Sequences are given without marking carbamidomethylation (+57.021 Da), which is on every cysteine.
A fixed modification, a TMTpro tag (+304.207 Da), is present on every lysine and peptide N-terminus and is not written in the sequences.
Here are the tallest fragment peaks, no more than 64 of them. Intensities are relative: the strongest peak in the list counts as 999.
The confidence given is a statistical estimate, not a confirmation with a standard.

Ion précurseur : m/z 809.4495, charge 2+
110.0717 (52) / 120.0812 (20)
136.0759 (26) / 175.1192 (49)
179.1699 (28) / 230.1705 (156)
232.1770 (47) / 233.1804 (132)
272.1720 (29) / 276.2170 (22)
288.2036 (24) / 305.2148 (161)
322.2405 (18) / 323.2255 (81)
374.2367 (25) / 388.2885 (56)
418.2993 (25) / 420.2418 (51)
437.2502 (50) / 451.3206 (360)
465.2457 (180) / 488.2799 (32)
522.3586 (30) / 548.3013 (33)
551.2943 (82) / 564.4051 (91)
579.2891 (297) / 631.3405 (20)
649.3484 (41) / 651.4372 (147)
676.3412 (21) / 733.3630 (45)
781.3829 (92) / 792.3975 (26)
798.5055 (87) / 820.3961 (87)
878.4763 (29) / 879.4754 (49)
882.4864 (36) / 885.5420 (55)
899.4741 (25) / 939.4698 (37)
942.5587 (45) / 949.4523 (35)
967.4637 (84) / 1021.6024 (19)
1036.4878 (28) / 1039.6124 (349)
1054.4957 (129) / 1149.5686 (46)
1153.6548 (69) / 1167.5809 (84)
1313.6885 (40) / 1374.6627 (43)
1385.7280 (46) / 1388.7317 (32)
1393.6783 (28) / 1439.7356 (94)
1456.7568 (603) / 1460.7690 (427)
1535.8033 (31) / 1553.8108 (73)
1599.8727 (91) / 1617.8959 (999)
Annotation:
m/z 451.3206: y1
m/z 564.4051: y2
m/z 651.4372: y3
m/z 798.5055: y4
m/z 885.5420: y5
m/z 942.5587: y6
m/z 1039.6124: y7
m/z 1153.6548: y8
m/z 465.2457: b1
m/z 579.2891: b2
m/z 676.3412: b3
m/z 733.3630: b4
m/z 820.3961: b5
m/z 967.4637: b6
m/z 1054.4957: b7
m/z 1167.5809: b8
m/z 1021.6024: y7-H2O
m/z 949.4523: b6-H2O
m/z 1036.4878: b7-H2O
m/z 1149.5686: b8-H2O
m/z 437.2502: a1
m/z 551.2943: a2
m/z 792.3975: a5
m/z 939.4698: a6
m/z 1617.8959: precursor
m/z 120.0812: imm. F
m/z 305.2148: tag ion
Peptide candidates:
1. CNPGSFSIK - firm
Formula: C59[13C]14H118N14[15N]4O20S
Precursor mass error: +0.2 ppm
Intensity explained: 57%
Taxon: Python bivittatus
Precursor neutral mass: 1616.884 Da
Order not shown by the fragments: none

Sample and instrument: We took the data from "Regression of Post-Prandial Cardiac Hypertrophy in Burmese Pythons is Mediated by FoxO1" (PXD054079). organism=Python bivittatus. Recorded for this sample: material: heart ventricle tissue; mixed: pooled feeding timepoints (TMT multiplex). Cleaved with trypsin. The mass spectrometer used for acquisition was Q Exactive HF-X. Processing: isotope clusters collapsed and converted to charge 1; other peaks left as measured.